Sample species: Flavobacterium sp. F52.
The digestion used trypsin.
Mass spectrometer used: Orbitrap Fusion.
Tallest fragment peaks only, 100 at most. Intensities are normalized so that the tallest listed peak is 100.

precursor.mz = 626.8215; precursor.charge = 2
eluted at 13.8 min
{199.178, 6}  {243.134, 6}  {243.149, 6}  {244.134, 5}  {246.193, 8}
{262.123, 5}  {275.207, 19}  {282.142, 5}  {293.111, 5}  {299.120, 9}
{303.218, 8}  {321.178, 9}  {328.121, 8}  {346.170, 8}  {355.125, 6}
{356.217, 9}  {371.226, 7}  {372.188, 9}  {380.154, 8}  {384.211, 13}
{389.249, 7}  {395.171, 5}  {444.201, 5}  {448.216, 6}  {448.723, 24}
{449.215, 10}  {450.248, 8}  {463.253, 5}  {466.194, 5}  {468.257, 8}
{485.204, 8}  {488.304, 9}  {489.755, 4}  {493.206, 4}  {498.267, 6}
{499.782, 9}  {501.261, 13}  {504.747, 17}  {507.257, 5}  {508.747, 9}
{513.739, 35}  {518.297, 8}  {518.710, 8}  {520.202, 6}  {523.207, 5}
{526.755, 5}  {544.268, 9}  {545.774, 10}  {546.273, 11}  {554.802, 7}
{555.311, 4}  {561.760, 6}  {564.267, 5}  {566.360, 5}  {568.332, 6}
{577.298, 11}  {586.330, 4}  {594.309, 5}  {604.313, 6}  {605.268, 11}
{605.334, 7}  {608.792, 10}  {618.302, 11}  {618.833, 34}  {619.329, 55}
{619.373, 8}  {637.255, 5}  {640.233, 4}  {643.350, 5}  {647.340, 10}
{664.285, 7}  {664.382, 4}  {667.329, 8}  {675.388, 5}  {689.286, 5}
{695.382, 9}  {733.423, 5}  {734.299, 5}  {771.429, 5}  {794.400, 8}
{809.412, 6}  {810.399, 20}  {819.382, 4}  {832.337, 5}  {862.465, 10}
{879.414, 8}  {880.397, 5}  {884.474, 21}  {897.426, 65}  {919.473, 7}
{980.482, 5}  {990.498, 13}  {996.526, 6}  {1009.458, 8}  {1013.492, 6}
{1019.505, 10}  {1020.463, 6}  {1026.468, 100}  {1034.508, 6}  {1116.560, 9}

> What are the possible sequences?
LIESYEENKK, probability 0.99

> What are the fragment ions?
199.178 = a2 | 275.207 = y2 | 356.217 = b3 | 372.188 = internal ENK | 389.249 = y3 | 449.215 = y7++ | 501.261 = y4-NH3 | 513.739 = y8++ | 518.297 = y4 | 561.760 = y9-NH3++ | 618.302 = parent-NH3++ | 647.340 = y5 | 810.399 = y6 | 879.414 = y7-H2O | 880.397 = y7-NH3 | 897.426 = y7 | 1009.458 = y8-NH3 | 1026.468 = y8

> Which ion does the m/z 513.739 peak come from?
The ion observed at m/z 513.739 is y8++. It represents the last 8 residues (ESYEENKK), charge 2+.

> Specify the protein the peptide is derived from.
Helix-turn-helix domain-containing protein (SAMN02927916_0265, A0ABY0M5M3, Flavobacterium anhuiense), residues 106 to 115.

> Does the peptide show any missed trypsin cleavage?
It contains 1, located after K9.